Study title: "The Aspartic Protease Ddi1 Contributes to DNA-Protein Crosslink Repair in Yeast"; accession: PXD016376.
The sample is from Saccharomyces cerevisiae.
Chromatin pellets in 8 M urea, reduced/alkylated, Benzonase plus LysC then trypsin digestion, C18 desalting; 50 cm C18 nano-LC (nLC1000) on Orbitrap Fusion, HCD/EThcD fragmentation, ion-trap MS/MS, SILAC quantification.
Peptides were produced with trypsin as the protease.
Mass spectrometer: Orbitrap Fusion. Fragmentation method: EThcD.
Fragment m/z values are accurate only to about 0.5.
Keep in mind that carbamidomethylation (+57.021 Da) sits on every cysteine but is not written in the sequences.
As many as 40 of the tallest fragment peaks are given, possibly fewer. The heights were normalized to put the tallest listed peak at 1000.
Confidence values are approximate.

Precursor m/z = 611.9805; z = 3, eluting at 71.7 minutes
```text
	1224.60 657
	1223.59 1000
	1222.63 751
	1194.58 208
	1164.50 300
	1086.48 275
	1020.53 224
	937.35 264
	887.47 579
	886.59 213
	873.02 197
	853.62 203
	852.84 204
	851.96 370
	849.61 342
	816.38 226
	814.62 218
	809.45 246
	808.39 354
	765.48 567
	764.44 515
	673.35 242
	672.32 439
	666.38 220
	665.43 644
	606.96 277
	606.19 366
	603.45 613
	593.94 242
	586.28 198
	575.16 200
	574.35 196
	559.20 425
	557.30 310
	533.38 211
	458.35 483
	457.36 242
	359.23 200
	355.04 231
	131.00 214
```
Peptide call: DSMTQILQSIDEVQVK
P(correct): 90%
Molecular formula: C77H132N20O29S
Mass error: +0.4 ppm
Intensity explained: 16%
Backbone bonds with an ion: 6 of 15
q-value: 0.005
Source protein: Mannosyltransferase KTR6 (KTR6, P54070)
Protein positions: 129-144
Observed mass: 1832.920 Da
Stretches of unproven order: M3-S9, I10-D11, V13-V15
Ion assignments:
z1+ 131.00
z4+ 457.36
z5+ 586.28
p-H2O+++ 606.19
z14++ 808.39
z7+ 814.62
y14++ 816.38
z15++ 851.96